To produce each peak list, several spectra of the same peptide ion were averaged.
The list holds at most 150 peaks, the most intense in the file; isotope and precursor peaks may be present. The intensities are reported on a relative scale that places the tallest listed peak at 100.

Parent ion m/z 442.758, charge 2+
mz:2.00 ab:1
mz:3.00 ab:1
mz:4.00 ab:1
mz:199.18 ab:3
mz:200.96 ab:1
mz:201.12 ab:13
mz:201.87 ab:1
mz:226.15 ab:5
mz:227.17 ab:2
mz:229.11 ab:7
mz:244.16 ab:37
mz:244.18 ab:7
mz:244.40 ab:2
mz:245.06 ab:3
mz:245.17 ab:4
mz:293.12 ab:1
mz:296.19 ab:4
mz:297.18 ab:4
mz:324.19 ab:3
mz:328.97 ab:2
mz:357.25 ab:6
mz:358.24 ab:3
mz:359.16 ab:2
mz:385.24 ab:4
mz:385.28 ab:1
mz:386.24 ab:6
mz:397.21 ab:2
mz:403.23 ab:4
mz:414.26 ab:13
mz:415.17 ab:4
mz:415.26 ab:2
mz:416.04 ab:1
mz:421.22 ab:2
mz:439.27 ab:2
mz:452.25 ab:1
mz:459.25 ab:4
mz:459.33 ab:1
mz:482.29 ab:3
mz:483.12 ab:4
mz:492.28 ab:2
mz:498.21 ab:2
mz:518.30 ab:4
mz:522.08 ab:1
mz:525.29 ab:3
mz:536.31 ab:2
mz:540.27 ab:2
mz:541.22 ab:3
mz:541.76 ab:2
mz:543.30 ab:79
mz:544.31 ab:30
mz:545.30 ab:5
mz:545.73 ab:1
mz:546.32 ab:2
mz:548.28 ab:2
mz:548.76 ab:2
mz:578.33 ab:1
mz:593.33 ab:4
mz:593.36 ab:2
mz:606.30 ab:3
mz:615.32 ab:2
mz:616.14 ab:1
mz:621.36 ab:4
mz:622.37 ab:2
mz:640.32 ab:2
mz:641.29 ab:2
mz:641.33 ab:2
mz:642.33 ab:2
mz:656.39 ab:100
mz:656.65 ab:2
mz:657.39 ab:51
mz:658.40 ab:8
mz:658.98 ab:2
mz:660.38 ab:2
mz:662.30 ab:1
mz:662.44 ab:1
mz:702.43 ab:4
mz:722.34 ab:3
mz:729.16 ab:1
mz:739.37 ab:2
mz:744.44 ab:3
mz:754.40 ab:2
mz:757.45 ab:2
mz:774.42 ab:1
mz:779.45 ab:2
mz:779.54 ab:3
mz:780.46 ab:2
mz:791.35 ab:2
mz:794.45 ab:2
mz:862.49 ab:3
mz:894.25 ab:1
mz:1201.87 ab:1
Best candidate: DLIEGLPK, firm
PTMs: none
Elemental formula: C40H69N9O13
Share of listed intensity explained: 71%
Bonds covered: 6 of 7
Stretches of unproven order: P7-K8
Peak identities: 656.39 [y6], 543.30 [y5], 657.39 [y6 M+1], 244.16 [y2], 544.31 [y5 M+1], 414.26 [y4], 201.12 [a2], 658.40 [y6 M+2], 229.11 [b2], 357.25 [y3], 226.15 [y2-H2O], 545.30 [y5 M+2], 385.24 [y7²⁺], 324.19 [b3-H2O], 199.18 [int(LI-CO)], 525.29 [y5-H2O], 227.17 [int(LI)], 415.26 [y4 M+1], 641.33 [b6]

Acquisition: The sample material stems from Zea mays. Fragmentation | CID.